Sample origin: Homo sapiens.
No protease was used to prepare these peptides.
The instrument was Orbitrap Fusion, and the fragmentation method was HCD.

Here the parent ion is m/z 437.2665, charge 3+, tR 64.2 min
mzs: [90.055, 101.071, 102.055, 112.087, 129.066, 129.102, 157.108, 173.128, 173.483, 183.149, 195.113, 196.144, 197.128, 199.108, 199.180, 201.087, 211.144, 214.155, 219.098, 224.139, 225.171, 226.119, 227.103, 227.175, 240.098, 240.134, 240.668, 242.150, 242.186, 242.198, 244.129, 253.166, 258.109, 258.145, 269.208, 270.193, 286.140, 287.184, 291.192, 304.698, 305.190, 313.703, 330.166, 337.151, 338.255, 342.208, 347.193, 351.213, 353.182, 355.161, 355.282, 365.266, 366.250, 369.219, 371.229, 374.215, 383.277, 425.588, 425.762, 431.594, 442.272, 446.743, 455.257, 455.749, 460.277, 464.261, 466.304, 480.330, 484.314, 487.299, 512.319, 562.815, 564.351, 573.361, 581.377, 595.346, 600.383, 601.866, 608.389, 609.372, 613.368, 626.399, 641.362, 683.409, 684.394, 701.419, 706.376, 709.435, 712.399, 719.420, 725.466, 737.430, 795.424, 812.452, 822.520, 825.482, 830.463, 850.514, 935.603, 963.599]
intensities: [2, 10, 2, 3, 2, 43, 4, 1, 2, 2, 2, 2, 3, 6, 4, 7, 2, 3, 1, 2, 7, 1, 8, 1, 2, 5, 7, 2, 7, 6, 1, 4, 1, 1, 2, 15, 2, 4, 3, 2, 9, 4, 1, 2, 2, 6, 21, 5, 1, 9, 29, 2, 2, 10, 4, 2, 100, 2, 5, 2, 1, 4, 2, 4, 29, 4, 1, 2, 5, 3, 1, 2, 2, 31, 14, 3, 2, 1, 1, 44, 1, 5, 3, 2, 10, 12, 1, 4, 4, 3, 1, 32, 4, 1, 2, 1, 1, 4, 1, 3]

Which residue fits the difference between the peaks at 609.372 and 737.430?
Here the gap is 128.058, a match for glutamine (Q) with its residue mass of 128.059.

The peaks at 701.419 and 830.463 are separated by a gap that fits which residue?
The residue mass of glutamate (E) is 129.043, which matches the gap of 129.044.

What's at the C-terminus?
Alanine, written A.

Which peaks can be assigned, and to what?
90.055: y(1) +A | 219.098: y(2) +E | 347.193: y(3) +K | 460.277: y(4) +I | 573.361: y(5) +L | 287.184: y(5)++ | 701.419: y(6) +Q | 351.213: y(6)++ | 830.463: y(7) +E | 464.261: y(8)++ +P | 270.193: b(2) +RL | 383.277: b(3) +L | 480.330: b(4) +P | 240.668: b(4)++ | 609.372: b(5) +E | 305.190: b(5)++ | 737.430: b(6) +Q | 369.219: b(6)++ | 850.514: b(7) +L | 425.762: b(7)++ | 963.599: b(8) +I | 201.087: y(2)-H2O | 330.166: y(3)-NH3 | 683.409: y(6)-H2O | 684.394: y(6)-NH3 | 342.208: y(6)-H2O++ | 812.452: y(7)-H2O | 455.257: y(8)-H2O++ | 455.749: y(8)-NH3++ | 253.166: b(2)-NH3 | 365.266: b(3)-H2O | 366.250: b(3)-NH3 | 719.420: b(6)-H2O | 601.866: b(10)-H2O++ | 242.198: a(2) | 355.282: a(3) | 581.377: a(5) | 709.435: a(6) | 822.520: a(7) | 935.603: a(8) | 431.594: precursor-NH3+++ | 183.149: internal LP-CO | 199.108: internal PE-CO | 199.180: internal LL-CO | 211.144: internal LP | 214.155: internal QL-CO | 227.103: internal PE | 227.175: internal LL | 240.098: internal EQ-H2O | 240.134: internal KE-H2O | 242.150: internal QL | 242.186: internal IK | 258.109: internal EQ | 258.145: internal KE | 337.151: internal PEQ-H2O | 355.161: internal PEQ | 371.229: internal IKE | 484.314: internal LIKE | 101.071: Imm-Q | 102.055: Imm-E | 112.087: Imm-R-NH3

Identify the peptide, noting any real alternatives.
RLLPEQLIKEA 0.99

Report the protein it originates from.
Nuclear pore complex protein Nup205 (NUP205, Q92621), residues 84 to 94.

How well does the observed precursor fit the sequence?
Using the theoretical m/z of 437.2661, one obtains an error of +0.9 ppm.

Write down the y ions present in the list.
y1, y2, y3, y4, y5, y6, y7 and y8.